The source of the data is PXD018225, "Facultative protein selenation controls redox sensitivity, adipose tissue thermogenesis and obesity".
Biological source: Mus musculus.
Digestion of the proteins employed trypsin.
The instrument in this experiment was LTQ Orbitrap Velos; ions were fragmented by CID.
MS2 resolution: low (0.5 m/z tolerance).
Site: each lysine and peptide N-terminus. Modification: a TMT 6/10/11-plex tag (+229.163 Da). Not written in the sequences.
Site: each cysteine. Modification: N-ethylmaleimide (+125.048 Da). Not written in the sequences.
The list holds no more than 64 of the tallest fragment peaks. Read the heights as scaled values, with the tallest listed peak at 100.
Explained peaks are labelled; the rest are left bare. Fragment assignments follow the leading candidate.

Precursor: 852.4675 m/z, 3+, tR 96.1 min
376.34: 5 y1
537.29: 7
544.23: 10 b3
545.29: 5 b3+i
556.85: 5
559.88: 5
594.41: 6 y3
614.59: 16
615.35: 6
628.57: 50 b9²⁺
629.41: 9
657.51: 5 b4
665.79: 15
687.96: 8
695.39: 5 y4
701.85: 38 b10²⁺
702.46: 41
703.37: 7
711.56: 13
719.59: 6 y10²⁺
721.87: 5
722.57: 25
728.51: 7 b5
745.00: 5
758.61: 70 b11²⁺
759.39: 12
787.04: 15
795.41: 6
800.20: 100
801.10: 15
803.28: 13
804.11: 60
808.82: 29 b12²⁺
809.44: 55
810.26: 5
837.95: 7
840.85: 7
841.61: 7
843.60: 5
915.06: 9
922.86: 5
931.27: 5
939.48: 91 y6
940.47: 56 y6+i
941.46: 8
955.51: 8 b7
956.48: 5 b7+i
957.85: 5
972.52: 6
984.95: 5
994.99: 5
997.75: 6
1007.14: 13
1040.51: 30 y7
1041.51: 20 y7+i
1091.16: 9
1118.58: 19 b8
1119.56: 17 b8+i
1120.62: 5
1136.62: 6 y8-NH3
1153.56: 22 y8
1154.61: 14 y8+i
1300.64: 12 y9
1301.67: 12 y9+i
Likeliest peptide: AQDLALNYHFLTPFTSMK
Posterior probability: 99%
Mods: only the fixed ones
Molecular formula: C113[13C]8H185N25[15N]2O31S
Calculated monoisotopic mass: 2554.3660 Da
Explained intensity: 50%
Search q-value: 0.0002
Source protein: Inter-alpha-trypsin inhibitor heavy chain H5 (Itih5, Q8BJD1)
Taxon: Mus musculus
Observed mass: 2554.381 Da
Residues the ladder does not order: A1-D3, L6-N7, P13-F14, S16-M17